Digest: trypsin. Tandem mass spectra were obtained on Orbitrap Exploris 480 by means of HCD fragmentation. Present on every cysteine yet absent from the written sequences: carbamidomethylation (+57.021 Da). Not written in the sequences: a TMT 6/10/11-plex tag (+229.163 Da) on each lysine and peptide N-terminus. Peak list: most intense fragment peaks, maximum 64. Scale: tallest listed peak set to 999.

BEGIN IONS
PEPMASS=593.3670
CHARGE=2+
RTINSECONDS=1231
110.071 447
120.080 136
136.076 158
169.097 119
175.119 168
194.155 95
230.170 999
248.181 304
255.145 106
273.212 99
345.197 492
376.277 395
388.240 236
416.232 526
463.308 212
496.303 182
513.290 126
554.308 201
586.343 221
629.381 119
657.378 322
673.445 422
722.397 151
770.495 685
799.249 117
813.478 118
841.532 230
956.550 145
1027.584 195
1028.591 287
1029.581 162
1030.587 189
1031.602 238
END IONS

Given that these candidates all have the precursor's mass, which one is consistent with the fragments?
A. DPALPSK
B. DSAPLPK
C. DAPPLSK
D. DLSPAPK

Select C (DAPPLSK). Number of matched b and y ions: 6 for A, 3 for B, 8 for C and 3 for D.

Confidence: 0.98
Ions assigned: 376.277 (y1), 463.308 (y2), 673.445 (y4), 770.495 (y5), 841.532 (y6), 345.197 (b1), 416.232 (b2), 513.290 (b3), 388.240 (a2), 230.170 (tag ion)